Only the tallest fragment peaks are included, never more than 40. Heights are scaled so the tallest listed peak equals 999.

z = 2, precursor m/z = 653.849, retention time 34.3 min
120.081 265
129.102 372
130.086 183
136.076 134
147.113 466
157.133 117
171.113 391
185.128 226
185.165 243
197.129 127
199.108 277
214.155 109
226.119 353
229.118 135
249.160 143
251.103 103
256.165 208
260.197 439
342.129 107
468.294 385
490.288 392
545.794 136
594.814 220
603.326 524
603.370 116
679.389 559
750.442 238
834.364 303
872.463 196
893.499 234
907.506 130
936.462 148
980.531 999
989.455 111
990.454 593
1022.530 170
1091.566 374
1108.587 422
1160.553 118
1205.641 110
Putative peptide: TPQSE[+14.0157]FITEIK (very likely, 90%)
Modified residues: methylation on E5
Molecular formula: C59H95N13O20
Explained intensity: 60%
Protein: Nitroreductase (Fjoh_4487, A5FBD8)
Protein positions: 200-210
Fragment annotation:
120.081 265 immonium F
129.102 372 y1-H2O
130.086 183 y1-NH3
136.076 134 unknown
147.113 466 y1
157.133 117 unknown
171.113 391 a2
185.128 226 unknown
185.165 243 unknown
197.129 127 unknown
199.108 277 b2
214.155 109 unknown
226.119 353 int. PQ
229.118 135 unknown
249.160 143 unknown
251.103 103 unknown
256.165 208 unknown
260.197 439 y2
342.129 107 unknown
468.294 385 unknown
490.288 392 y4
545.794 136 y9-H2O²⁺
594.814 220 y10-NH3²⁺
603.326 524 y10²⁺
603.370 116 y5
679.389 559 unknown
750.442 238 y6
834.364 303 unknown
872.463 196 unknown
893.499 234 y7
907.506 130 unknown
936.462 148 unknown
980.531 999 y8
989.455 111 unknown
990.454 593 unknown
1022.530 170 unknown
1091.566 374 y9-NH3
1108.587 422 y9
1160.553 118 unknown
1205.641 110 y10

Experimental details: Material from Flavobacterium johnsoniae UW101 was analysed. Recorded for this sample: strain: UW101; extract: SDS-PAGE gel bands, trypsin digest. Proteins were digested with trypsin. These spectra were measured on Orbitrap Fusion Lumos.